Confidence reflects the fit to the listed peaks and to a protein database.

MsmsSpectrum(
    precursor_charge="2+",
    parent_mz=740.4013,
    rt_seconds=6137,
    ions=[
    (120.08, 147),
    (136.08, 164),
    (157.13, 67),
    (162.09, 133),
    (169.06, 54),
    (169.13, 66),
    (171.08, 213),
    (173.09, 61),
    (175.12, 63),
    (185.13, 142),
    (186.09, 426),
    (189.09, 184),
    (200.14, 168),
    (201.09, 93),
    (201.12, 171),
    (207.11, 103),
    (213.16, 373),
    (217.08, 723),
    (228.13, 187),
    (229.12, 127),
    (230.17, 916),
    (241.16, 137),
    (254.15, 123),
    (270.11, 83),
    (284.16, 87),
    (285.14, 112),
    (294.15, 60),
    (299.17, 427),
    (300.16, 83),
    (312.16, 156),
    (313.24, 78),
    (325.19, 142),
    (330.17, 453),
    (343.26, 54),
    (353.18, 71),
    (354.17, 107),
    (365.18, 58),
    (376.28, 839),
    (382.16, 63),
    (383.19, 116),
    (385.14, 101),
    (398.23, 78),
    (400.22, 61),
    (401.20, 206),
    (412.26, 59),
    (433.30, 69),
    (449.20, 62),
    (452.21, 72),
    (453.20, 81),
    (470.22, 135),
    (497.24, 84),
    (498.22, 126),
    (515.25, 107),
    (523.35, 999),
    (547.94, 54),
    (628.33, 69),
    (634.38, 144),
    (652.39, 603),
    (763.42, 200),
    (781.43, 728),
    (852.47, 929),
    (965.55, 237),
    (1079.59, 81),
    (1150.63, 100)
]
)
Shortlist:
- TDIANLAEEFK(+229.16), 0.99
Modifications: a TMT 6/10/11-plex tag on K11; Molecular formula: C63[13C]4H107N14[15N]O22; Precursor error: +4.1 ppm; Matched intensity: 77%; Cleavages seen: 9 of 10; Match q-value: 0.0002; Residues whose order the peaks leave open: T1-D2
Marked peaks: 523.35 -> y2, 852.47 -> y5, 230.17 -> cleaved tag, 376.28 -> y1, 781.43 -> y4, 217.08 -> b2, 652.39 -> y3, 330.17 -> b3, 299.17 -> int. IAN, 186.09 -> int. AN, 965.55 -> y6, 401.20 -> b4, 763.42 -> y4-H2O, 228.13 -> int. NL, 189.09 -> a2, 201.12 -> int. DI-CO, 200.14 -> int. NL-CO, 312.16 -> b3-H2O, 120.08 -> Imm-F, 634.38 -> y3-H2O, 185.13 -> int. IA, 229.12 -> int. DI, 498.22 -> b5-NH3, 383.19 -> b4-H2O, 515.25 -> b5, 1150.63 -> y8, 201.09 -> int. AE, 497.24 -> b5-H2O, 300.16 -> int. DIA, 1079.59 -> y7, 628.33 -> b6, 157.13 -> int. IA-CO, 173.09 -> int. AE-CO, 412.26 -> int. IANL

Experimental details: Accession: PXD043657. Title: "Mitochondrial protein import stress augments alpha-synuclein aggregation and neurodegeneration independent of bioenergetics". The material is from Mus musculus. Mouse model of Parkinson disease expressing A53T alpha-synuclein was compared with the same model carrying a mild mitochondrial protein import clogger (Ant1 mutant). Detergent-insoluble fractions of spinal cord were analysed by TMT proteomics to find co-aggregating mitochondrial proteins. Experimental condition: material: spinal cord, Triton X-100 insoluble fraction; extract: 0.5% Triton X-100 insoluble fraction. Digestion: trypsin. Mass spectrometer: Orbitrap Fusion Lumos.